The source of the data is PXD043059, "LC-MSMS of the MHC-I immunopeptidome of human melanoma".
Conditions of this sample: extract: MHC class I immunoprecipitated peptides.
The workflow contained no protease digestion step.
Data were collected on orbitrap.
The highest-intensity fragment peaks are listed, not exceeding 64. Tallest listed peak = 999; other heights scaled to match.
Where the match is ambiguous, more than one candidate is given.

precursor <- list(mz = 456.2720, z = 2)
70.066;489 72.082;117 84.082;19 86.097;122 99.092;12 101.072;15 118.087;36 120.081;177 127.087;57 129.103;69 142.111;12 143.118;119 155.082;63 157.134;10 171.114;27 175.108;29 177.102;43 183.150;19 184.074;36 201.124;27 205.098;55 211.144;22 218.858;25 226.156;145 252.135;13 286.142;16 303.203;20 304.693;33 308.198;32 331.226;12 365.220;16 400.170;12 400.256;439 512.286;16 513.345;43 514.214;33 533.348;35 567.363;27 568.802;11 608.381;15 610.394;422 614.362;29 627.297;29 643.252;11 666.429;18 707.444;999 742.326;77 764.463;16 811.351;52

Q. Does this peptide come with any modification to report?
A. No modifications to list.

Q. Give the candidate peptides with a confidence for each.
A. FGPPIPKGV, probability 99%

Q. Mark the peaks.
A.
mz,ion
118.087,y1+
175.108,y2+
303.203,y3+
400.256,y4+
513.345,y5+
610.394,y6+
707.444,y7+
764.463,y8+
205.098,b2+
512.286,b5+
177.102,a2+
127.087,internal GP-CO
155.082,internal GP
183.150,internal PI-CO
211.144,internal PI
226.156,internal PK
252.135,internal GPP
308.198,internal PPI
365.220,internal GPPI
533.348,internal PPIPK
70.066,imm(P)
72.082,imm(V)
84.082,imm(K-NH3)
86.097,imm(L/I)
120.081,imm(F)

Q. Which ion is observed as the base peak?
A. The signal at m/z 707.444 corresponds to y7+, namely the last 7 residues (PPIPKGV), charge 1+.

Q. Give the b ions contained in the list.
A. b2 and b5.